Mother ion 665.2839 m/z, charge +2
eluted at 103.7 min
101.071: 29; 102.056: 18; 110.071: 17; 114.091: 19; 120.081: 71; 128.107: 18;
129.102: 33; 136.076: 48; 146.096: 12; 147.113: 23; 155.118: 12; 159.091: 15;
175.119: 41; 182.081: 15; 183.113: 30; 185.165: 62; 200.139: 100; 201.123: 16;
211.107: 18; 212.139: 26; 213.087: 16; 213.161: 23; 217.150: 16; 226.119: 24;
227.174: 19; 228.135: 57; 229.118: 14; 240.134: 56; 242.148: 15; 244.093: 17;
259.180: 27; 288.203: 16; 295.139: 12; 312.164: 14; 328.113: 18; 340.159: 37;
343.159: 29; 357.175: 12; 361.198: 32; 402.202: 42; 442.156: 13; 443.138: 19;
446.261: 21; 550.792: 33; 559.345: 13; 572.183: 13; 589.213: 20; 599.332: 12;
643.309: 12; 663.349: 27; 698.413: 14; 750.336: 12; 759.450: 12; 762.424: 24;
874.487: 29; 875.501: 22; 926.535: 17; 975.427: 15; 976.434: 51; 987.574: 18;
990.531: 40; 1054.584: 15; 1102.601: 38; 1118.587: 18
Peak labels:
- y5, 589.213
- b3, 402.202
- y2-H2O, 244.093
- y5-NH3, 572.183
- a2, 259.180
- imm. Q, 101.071
- imm. E, 102.056
- imm. F, 120.081
Leading candidate: [+26.0157]-IFDPQNPDDNE (confidence 40%)
Measured neutral mass: 1328.553 Da

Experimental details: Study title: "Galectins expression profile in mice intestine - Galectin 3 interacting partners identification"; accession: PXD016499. The sample originates from Mus musculus. Experimental condition: strain: C57BL/6; material: jejunum enterocytes. Cleaved with trypsin. The fragments were produced by HCD.